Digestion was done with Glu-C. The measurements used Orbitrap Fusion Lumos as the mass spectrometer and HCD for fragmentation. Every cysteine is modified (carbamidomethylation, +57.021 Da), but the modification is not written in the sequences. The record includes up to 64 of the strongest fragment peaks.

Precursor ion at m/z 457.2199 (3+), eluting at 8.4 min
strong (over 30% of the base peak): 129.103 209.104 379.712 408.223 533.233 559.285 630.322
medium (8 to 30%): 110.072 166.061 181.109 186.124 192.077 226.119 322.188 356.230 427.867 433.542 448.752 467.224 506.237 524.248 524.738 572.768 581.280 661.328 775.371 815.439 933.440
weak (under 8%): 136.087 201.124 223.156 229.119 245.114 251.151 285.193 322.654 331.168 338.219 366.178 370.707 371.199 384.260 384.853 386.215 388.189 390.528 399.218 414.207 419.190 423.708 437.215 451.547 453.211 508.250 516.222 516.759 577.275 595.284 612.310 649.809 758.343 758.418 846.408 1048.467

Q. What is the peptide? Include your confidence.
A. AHIDSANKNRDE, 0.99

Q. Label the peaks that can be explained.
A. 110.072 imm H | 181.109 a2 | 201.124 internal ID-CO | 209.104 b2 | 223.156 internal HI-CO | 229.119 internal ID | 251.151 internal HI | 322.188 b3 | 322.654 y5-NH3++ | 331.168 y5++ | 366.178 internal HID | 388.189 y6++ | 419.190 y3 | 423.708 y7++ | 433.542 y11+++ | 437.215 b4 | 451.547 p-NH3+++ | 453.211 internal HIDS | 467.224 y8++ | 506.237 b5-H2O | 516.222 y9-NH3++ | 524.248 b5 | 524.738 y9++ | 533.233 y4 | 572.768 y10-NH3++ | 577.275 b6-H2O | 581.280 y10++ | 595.284 b6 | 649.809 y11++ | 661.328 y5 | 758.343 y6-NH3 | 775.371 y6 | 846.408 y7 | 933.440 y8 | 1048.467 y9